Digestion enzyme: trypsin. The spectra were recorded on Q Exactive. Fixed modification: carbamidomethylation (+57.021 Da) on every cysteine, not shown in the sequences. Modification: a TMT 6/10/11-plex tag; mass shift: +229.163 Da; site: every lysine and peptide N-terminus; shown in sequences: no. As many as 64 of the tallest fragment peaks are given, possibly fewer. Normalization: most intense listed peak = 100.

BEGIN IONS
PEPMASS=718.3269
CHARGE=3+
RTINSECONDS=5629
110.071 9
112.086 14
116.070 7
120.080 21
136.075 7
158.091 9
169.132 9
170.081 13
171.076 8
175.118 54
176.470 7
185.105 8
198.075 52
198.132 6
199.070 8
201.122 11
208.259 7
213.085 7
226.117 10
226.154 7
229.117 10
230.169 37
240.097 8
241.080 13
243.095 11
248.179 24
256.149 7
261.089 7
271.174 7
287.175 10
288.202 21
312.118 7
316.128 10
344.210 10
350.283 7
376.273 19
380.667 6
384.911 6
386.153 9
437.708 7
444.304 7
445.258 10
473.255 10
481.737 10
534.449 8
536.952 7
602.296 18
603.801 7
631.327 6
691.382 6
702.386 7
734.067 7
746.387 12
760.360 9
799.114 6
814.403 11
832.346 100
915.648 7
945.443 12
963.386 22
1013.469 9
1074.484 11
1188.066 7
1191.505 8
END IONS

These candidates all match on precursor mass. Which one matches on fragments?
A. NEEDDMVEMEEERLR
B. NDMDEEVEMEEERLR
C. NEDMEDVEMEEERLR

NEEDDMVEMEEERLR, listed as A. Totals of matched b and y ions: 12 for A, 9 for B and 10 for C.

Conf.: very high, 99%
Matched peaks:
112.086 imm R-NH3
158.091 y1-NH3
175.118 y1
201.122 internal-VE-CO
229.117 internal-VE
230.169 cleaved tag
261.089 internal-EM
271.174 y2-NH3
287.175 y4++
288.202 y2
344.210 b1
444.304 y3
445.258 a2
473.255 b2
481.737 y7++
602.296 b3
702.386 y5
814.403 y6-NH3
832.346 b5
945.443 y7-NH3
963.386 b6
1074.484 y8-NH3
1191.505 b8